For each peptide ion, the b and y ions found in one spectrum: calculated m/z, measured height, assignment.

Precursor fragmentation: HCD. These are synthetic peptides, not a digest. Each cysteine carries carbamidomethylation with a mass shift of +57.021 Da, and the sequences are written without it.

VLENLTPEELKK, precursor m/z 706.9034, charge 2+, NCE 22
213.160 <60>[b2]  342.202 <20>[b3]  569.329 <40>[b5]  600.827 <100>[y10^2]  657.369 <40>[y11^2]  670.377 <20>[b6]  743.430 <100>[y6]  844.477 <100>[y7]
1071.604 <40>[y9]  1200.647 <40>[y10]

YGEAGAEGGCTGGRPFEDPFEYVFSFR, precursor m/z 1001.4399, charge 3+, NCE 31
175.119 <17>[y1]  221.092 <49>[b2]  322.187 <2>[y2]  350.135 <53>[b3]  409.219 <3>[y3]  421.172 <21>[b4]  478.193 <3>[b5]  549.230 <7>[b6]
556.288 <12>[y4]  596.295 <7>[y9^2]  655.356 <9>[y5]  678.273 <3>[b7]  818.420 <21>[y6]  840.391 <3>[y13^2]  906.368 <2>[b18^2]  918.441 <3>[y14^2]
946.952 <3>[y15^2]  947.462 <23>[y7]  975.463 <21>[y16^2]  1025.987 <11>[y17^2]  1094.531 <6>[y8]  1106.002 <11>[y18^2]  1134.513 <42>[y19^2]  1163.023 <98>[y20^2]
1191.583 <100>[y9]  1227.545 <62>[y21^2]  1263.063 <23>[y22^2]  1291.574 <66>[y23^2]  1306.610 <8>[y10]  1327.092 <32>[y24^2]  1420.591 <14>[b15]  1679.774 <5>[y13]

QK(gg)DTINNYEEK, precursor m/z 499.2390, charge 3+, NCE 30
147.113 <35>[y1]  203.103 <3>[y3^2]  276.155 <19>[y2]  405.198 <19>[y3]  563.257 <18>[y9^2]  568.261 <44>[y4]  587.278 <20>[b4]  684.326 <9>[y10^2]
700.362 <15>[b5]  796.347 <100>[y6]  814.405 <11>[b6]  1010.479 <9>[y8]

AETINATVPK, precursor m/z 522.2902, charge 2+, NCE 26
147.113 <5>[y1]  201.087 <77>[b2]  244.166 <86>[y2]  302.135 <29>[b3]  343.234 <10>[y3]  371.727 <3>[y7^2]  415.219 <2>[b4]  422.250 <16>[y8^2]
444.282 <9>[y4]  486.772 <2>[y9^2]  515.319 <14>[y5]  529.262 <2>[b5]  629.362 <87>[y6]  742.446 <34>[y7]  800.415 <2>[b8]  843.493 <100>[y8]
972.536 <2>[y9]

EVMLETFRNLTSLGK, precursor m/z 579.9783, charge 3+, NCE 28
147.113 <3>[y1]  204.134 <6>[y2]  229.118 <12>[b2]  317.218 <2>[y3]  360.159 <2>[b3]  404.250 <3>[y4]  444.767 <3>[y8^2]  505.298 <5>[y5]
518.301 <9>[y9^2]  568.825 <47>[y10^2]  633.346 <100>[y11^2]  689.888 <80>[y12^2]  732.425 <2>[y7]  755.408 <89>[y13^2]  804.943 <2>[y14^2]

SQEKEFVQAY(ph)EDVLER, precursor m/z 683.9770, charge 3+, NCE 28
175.119 <23>[y1]  216.098 <35>[b2]  304.162 <24>[y2]  345.140 <14>[b3]  417.246 <53>[y3]  424.711 <8>[b7^2]  473.235 <3>[b4]  488.740 <14>[b8^2]
516.314 <41>[y4]  524.259 <7>[b9^2]  537.729 <35>[y8^2]  601.758 <29>[y9^2]  602.278 <20>[b5]  631.341 <53>[y5]  645.774 <3>[b10^2]  651.292 <2>[y10^2]
749.346 <53>[b6]  760.384 <63>[y6]  767.809 <2>[b12^2]  848.415 <58>[b7]  853.395 <15>[y13^2]  917.917 <33>[y14^2]  976.473 <17>[b8]  1003.413 <81>[y7]
1047.510 <9>[b9]  1074.450 <100>[y8]  1301.577 <2>[y10]  1448.646 <2>[y11]